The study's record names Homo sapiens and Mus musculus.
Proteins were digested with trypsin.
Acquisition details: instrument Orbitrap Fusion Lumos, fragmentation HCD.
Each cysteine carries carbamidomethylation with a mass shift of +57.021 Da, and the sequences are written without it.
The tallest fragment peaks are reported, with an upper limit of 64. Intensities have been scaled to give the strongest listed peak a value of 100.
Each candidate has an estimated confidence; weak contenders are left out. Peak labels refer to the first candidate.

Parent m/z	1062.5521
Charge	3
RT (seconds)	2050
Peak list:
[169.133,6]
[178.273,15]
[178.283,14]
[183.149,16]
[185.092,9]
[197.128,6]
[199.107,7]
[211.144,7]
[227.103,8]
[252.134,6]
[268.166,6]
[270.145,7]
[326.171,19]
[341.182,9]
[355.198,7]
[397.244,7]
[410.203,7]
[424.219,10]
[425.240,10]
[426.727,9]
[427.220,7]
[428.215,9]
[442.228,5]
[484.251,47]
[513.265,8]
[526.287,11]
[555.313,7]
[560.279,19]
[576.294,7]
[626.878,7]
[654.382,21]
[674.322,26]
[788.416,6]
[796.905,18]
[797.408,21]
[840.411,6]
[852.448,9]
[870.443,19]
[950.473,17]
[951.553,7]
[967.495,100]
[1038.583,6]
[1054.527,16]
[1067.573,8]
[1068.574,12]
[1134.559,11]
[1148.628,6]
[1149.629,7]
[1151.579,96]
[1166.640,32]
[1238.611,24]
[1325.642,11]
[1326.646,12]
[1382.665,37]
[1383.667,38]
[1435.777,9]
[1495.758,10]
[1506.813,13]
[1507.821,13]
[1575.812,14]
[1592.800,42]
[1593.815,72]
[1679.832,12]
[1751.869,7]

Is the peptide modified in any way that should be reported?
No modifications to list.

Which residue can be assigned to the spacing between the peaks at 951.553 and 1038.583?
Taking the difference yields 87.030, in agreement with serine (S), residue mass 87.032.

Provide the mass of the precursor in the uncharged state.
(m/z − 1.00728) × 3 = 3184.634 Da.

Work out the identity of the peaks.
- y(5) 2+, 252.134
- y(6) +G, 560.279
- y(7) +N, 674.322
- y(9) +PV, 870.443
- y(10) +P, 967.495
- y(10) 2+, 484.251
- y(11) +S, 1054.527
- y(12) +P, 1151.579
- y(12) 2+, 576.294
- y(13) +S, 1238.611
- y(14) +S, 1325.642
- y(15) +G, 1382.665
- y(16) +I, 1495.758
- y(17) +P, 1592.800
- y(17) 2+, 796.905
- y(18) +S, 1679.832
- b(2) +VP, 197.128
- b(3) +E, 326.171
- b(4) +V, 425.240
- b(5) +T, 526.287
- b(6) +K, 654.382
- b(9) +PSL, 951.553
- b(10) +S, 1038.583
- b(11) +Q, 1166.640
- b(14) +PTA, 1435.777
- b(15) +A, 1506.813
- y(10)-NH3, 950.473
- y(12)-NH3, 1134.559
- b(11)-H2O, 1148.628
- b(16)-H2O 2+, 788.416
- a(2), 169.133
- a(4), 397.244
- internal PI-CO, 183.149
- internal PS, 185.092
- internal PT, 199.107
- internal PI, 211.144
- internal PE, 227.103
- internal PIG, 268.166
- internal PTA, 270.145
- internal PTAA, 341.182
- internal SPIG, 355.198
- internal PEVT, 427.220
- internal PTAAS, 428.215
- internal PIGSS, 442.228
- internal PSLSQ, 513.265
- internal PEVTK, 555.313
- y(17) 2+ M+1, 797.408
- b(11)-H2O M+1, 1149.629
- y(14) M+1, 1326.646
- y(15) M+1, 1383.667
- b(15) M+1, 1507.821
- y(17) M+1, 1593.815

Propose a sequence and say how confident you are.
* VPEVTKPSLSQPTAASPIGSSPSPPVNGGNNAK (confidence 0.99)

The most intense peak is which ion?
mz=967.495; ion=y(10); description=the last 10 residues (PPVNGGNNAK), charge 1+

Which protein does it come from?
Trinucleotide repeat-containing gene 6B protein (TNRC6B, Q9UPQ9, Homo sapiens), residues 39 to 71 (shared; other genes: 1).

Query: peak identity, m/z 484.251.
Identity of m/z 484.251: y(10) 2+ - the last 10 residues (PPVNGGNNAK), charge 2+.